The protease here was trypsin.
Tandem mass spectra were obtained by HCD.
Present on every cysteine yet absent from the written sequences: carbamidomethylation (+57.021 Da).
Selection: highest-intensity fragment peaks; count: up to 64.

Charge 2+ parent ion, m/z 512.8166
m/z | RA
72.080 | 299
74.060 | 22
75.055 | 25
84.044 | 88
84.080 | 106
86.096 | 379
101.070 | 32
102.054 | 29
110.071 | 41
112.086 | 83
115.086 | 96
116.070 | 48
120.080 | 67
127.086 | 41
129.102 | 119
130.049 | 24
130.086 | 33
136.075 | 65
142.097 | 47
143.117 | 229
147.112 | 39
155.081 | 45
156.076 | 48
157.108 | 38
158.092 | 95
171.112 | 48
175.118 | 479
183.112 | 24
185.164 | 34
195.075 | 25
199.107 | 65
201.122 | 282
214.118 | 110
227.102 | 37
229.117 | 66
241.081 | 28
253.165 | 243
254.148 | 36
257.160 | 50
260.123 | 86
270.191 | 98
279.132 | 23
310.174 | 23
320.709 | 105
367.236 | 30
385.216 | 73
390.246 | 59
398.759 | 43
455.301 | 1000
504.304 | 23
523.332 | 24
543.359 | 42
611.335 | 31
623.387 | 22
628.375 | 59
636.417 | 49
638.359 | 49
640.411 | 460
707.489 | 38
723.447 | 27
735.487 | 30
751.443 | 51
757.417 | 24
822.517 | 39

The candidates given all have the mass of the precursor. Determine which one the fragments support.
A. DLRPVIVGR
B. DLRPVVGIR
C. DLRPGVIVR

Result: C, DLRPGVIVR.

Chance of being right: 0.99
Ion assignments: V immonium (72.080); L/I immonium (86.096); R-NH3 immonium (112.086); internal PG-CO (127.086); internal PG (155.081); y1-H2O (157.108); y1-NH3 (158.092); y1 (175.118); a2 (201.122); b2 (229.117); internal PGV (254.148); y2-NH3 (257.160); internal LR (270.191); y6 2+ (320.709); b3 (385.216); y7-NH3 2+ (390.246); y7 2+ (398.759); y8 2+ (455.301); precursor-NH3 2+ (504.304); y5 (543.359); y6-NH3 (623.387); b6 (638.359); y6 (640.411); a7 (723.447); b7 (751.443)